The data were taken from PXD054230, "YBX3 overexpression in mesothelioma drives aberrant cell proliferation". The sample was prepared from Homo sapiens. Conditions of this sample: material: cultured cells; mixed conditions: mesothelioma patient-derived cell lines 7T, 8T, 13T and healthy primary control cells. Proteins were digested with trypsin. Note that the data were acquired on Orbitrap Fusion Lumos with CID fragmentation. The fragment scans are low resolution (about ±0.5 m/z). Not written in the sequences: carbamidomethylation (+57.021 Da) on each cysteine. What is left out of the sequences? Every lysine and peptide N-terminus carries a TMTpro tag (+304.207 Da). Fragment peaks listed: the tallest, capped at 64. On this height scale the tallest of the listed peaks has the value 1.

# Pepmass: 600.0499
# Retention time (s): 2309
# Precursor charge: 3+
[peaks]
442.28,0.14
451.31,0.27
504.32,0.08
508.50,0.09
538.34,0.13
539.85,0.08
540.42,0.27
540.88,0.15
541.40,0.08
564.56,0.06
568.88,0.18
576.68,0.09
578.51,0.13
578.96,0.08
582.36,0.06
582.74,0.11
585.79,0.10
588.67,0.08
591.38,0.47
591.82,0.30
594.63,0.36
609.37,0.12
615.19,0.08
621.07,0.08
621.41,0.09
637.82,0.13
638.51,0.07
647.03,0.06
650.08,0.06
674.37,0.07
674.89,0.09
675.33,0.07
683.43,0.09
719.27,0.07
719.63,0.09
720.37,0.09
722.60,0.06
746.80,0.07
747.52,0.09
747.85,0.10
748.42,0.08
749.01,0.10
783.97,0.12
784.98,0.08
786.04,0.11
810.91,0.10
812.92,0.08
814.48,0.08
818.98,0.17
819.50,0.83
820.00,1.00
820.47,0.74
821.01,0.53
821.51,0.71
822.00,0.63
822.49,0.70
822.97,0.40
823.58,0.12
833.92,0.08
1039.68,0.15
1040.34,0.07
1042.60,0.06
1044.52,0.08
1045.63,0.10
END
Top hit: QASQPVKK (highly likely)
Mods: only the fixed ones
Precursor error: -0.9 ppm
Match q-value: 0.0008
Precursor neutral mass: 1797.128 Da
Order taken from the database: P5-K7
Annotated peaks: 451.31: y1, 504.32: b2, 540.42: y4^2, 591.38: b3, 683.43: y7^2, 719.27: b4